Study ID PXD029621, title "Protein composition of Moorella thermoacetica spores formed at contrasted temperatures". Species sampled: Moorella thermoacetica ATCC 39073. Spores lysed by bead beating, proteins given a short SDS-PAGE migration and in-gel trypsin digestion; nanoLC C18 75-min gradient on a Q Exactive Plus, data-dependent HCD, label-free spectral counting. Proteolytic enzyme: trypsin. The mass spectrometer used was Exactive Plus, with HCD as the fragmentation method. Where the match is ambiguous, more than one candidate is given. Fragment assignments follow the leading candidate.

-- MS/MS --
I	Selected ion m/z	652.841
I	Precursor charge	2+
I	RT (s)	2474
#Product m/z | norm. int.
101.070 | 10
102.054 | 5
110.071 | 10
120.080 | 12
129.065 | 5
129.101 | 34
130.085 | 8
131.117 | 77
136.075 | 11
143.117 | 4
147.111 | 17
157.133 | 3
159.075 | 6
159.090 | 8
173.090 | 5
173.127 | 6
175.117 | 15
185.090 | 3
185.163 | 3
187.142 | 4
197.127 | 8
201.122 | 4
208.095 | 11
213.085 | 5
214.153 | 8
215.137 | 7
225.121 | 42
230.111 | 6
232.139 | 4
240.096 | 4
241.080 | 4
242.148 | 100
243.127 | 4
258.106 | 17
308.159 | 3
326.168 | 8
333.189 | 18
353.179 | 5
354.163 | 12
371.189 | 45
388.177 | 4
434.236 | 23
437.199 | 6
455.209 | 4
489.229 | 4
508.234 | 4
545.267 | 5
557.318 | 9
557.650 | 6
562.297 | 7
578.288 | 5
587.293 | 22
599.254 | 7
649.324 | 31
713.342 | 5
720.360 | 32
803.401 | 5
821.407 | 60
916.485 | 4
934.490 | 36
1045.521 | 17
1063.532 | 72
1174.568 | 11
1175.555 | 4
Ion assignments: 147.111 y1 +K; 333.189 y2 +W; 434.236 y3 +T; 562.297 y4 +Q; 649.324 y5 +S; 720.360 y6 +A; 821.407 y7 +T; 934.490 y8 +L; 1063.532 y9 +E; 242.148 b2 +LQ; 371.189 b3 +E; 129.101 y1-H2O; 130.085 y1-NH3; 545.267 y4-NH3; 803.401 y7-H2O; 916.485 y8-H2O; 1045.521 y9-H2O; 1174.568 y10-NH3; 587.293 y10-H2O++; 225.121 b2-NH3; 353.179 b3-H2O; 354.163 b3-NH3; 214.153 a2; 159.075 internal AS; 173.090 internal TA; 187.142 internal LT-CO; 197.127 internal LT-H2O; 215.137 internal LT; 230.111 internal QT; 240.096 internal QE-H2O; 258.106 internal QE; 388.177 internal TASQ; 101.070 imm Q; 102.054 imm E; 159.090 imm W
Assignment: LQELTASQTWK
Confidence: 90%
Mods: none
Elemental formula: C58H93N15O19
Explained intensity: 74%
Cleavages seen: 9 of 10
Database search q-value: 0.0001
Protein: AAA+ ATPase domain-containing protein (Moth_0638, Q2RKS3)
Residues: 1007-1017
Protein's organism: Moorella thermoacetica
Residues whose order the peaks leave open: L1-Q2